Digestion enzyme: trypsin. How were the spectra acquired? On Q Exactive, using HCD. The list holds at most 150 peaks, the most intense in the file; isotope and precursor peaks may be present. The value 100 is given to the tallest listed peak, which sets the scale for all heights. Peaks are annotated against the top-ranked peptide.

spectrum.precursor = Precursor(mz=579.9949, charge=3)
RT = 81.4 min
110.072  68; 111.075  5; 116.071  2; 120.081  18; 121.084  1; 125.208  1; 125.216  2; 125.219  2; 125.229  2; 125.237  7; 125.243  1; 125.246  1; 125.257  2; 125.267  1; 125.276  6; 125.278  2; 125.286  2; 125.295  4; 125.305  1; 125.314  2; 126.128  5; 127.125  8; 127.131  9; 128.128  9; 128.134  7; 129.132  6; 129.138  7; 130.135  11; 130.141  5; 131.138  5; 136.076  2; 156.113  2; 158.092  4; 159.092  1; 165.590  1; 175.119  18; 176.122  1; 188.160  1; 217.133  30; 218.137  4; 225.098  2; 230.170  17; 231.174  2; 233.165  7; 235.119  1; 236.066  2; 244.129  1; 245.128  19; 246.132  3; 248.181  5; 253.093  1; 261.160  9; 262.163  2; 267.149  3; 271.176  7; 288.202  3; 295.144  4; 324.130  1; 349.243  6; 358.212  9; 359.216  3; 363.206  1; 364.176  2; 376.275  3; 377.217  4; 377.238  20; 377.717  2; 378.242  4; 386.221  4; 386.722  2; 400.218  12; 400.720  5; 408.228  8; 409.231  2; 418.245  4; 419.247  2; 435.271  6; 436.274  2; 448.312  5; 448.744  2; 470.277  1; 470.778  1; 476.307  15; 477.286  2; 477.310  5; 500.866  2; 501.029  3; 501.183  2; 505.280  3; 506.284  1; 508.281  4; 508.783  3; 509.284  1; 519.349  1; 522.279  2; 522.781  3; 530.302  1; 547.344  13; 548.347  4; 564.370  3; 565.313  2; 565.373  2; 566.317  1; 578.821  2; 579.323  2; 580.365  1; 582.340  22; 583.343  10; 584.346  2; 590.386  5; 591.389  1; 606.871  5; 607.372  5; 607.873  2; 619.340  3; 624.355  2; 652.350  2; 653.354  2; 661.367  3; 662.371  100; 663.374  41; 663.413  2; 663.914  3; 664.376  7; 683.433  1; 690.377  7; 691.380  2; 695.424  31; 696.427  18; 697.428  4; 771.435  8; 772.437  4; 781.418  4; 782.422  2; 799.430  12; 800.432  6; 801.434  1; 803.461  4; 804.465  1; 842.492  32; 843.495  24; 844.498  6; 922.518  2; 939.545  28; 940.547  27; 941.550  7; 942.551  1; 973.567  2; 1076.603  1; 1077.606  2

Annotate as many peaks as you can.
imm. H = 110.072, imm. H M+1 = 111.075, imm. F = 120.081, imm. F M+1 = 121.084, reporter = 126.128, reporter = 127.125, reporter = 127.131, reporter = 128.128, reporter = 128.134, reporter = 129.132, reporter = 129.138, reporter = 130.135, reporter = 130.141, reporter = 131.138, y1-NH3 = 158.092, y1 = 175.119, y1 M+1 = 176.122, PF-CO internal = 217.133, PF-CO internal M+1 = 218.137, DH-CO internal = 225.098, whole tag = 230.170, whole tag M+1 = 231.174, FL-CO internal = 233.165, HP internal = 235.119, PF internal = 245.128, PF internal M+1 = 246.132, DH internal = 253.093, FL internal = 261.160, FL internal M+1 = 262.163, FF-CO internal = 267.149, y2-NH3 = 271.176, y2 = 288.202, FF internal = 295.144, ADH internal = 324.130, a1 = 349.243, PFL internal = 358.212, PFL internal M+1 = 359.216, b1 = 377.238, b1 M+1 = 378.242, b5++ = 400.218, b5++ M+1 = 400.720, FLF internal = 408.228, FLF internal M+1 = 409.231, y3-NH3 = 418.245, y3-NH3 M+1 = 419.247, y3 = 435.271, y3 M+1 = 436.274, a2 = 448.312, b6++ = 448.744, y7++ = 470.277, y7++ M+1 = 470.778, b2 = 476.307, b2 M+1 = 477.310, PFLF internal = 505.280, PFLF internal M+1 = 506.284, a3 = 519.349, b7++ = 522.279, b7++ M+1 = 522.781, b3 = 547.344, b3 M+1 = 548.347, y4-NH3 = 565.313, y4-NH3 M+1 = 566.317, y4 = 582.340, y4 M+1 = 583.343, y4 M+2 = 584.346, b9++ = 652.350, b4 = 662.371, b4 M+1 = 663.374, b4 M+2 = 664.376, y5 = 695.424, y5 M+1 = 696.427, y5 M+2 = 697.428, a5 = 771.435, a5 M+1 = 772.437, b5-H2O = 781.418, b5-H2O M+1 = 782.422, b5 = 799.430, b5 M+1 = 800.432, b5 M+2 = 801.434, y6 = 842.492, y6 M+1 = 843.495, y6 M+2 = 844.498, y7-NH3 = 922.518, y7 = 939.545, y7 M+1 = 940.547, y7 M+2 = 941.550, y7 M+3 = 942.551, y8 = 1076.603, y8 M+1 = 1077.606

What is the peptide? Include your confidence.
(+229.16)-FVADHPFLFFIR
Estimated confidence: 99%

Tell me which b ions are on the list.
b1, b2, b3, b4, b5, b6, b7 and b9.

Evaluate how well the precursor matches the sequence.
With a calculated m/z of 579.9941, the error comes to +1.3 ppm.